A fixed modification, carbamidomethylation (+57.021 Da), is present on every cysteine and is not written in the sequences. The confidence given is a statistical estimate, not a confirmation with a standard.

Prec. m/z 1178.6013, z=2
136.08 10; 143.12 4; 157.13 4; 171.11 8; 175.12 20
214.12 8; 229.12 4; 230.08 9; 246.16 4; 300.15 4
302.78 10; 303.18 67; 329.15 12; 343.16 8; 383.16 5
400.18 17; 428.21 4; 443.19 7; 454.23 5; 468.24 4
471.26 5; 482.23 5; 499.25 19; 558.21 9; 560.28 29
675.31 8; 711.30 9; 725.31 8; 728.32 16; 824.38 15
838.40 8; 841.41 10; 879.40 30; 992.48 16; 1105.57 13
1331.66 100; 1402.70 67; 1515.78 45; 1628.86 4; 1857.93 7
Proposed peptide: AVDNVNDIIAPEIIGFDAADQR
Chance of being right: 0.90
Modifications: none | Chemical formula: C102H162N28O36 | Theoretical neutral mass: 2355.1707 Da | Precursor mass error: +7.4 ppm | Cleavages seen: 14 of 21 | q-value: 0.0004 | Stretches of unproven order: A1-V2, D3-N4, N6-D7, P11-E12, G15-F16, A18-D20
Identified fragments: 143.12 (a2), 171.11 (b2), 175.12 (y1), 214.12 (internal NV), 229.12 (internal DI), 230.08 (internal DN), 303.18 (y2), 329.15 (internal VDN), 343.16 (internal NDI), 383.16 (b4-NH3), 400.18 (b4), 428.21 (internal VDNV), 443.19 (internal DNVN), 471.26 (a5), 482.23 (b5-NH3), 499.25 (b5), 560.28 (y5), 675.31 (y6), 711.30 (b7-NH3), 728.32 (b7), 824.38 (b8-NH3), 841.41 (b8), 879.40 (y8), 992.48 (y9), 1105.57 (y10), 1331.66 (y12), 1402.70 (y13), 1515.78 (y14), 1628.86 (y15), 1857.93 (y17)

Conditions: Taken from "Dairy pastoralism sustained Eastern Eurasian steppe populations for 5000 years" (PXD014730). Sample conditions: organism: Homo sapiens (ancient); material: dental calculus; extract: demineralized, SP3 protein extraction. Digestion: trypsin. Acquisition instrument: Q Exactive.